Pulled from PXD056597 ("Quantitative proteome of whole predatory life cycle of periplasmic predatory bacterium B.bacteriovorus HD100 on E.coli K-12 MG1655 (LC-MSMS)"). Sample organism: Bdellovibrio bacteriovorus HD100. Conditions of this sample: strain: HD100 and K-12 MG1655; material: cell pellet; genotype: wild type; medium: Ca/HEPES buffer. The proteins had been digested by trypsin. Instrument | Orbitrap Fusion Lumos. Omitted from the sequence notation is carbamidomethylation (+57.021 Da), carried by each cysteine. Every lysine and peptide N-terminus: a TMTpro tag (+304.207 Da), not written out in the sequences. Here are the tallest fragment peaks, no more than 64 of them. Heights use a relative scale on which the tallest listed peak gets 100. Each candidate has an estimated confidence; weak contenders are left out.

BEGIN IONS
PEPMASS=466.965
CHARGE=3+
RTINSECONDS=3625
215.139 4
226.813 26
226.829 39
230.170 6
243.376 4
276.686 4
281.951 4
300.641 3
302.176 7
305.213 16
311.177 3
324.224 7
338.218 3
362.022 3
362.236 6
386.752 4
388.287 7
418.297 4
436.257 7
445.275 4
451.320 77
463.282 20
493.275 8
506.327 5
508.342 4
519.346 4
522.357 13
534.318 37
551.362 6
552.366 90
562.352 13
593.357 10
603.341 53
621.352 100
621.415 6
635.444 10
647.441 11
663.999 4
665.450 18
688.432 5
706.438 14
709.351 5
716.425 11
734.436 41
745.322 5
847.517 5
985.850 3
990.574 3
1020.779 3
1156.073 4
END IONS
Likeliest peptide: GTASLLTK
Confidence: 0.99
Modified residues: only the fixed ones; Monoisotopic mass: 1397.8739 Da; Intensity explained: 71%; Backbone bonds with an ion: 7 of 7; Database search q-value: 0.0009; From protein: Adenylate cyclase (cyaA, Q6MNW4); Location: 68-75; Precursor neutral mass: 1397.873 Da; Order taken from the database: none
Annotation: 215.14 is internal LT, 276.69 is y2^2, 305.21 is whole tag, 324.22 is y3-18^2, 362.24 is b1, 445.28 is b2-18, 451.32 is y1, 463.28 is b2, 506.33 is a3, 534.32 is b3, 552.37 is y2, 593.36 is a4, 603.34 is b4-18, 621.35 is b4, 647.44 is y3-18, 665.45 is y3, 706.44 is a5, 716.43 is b5-18, 734.44 is b5, 847.52 is b6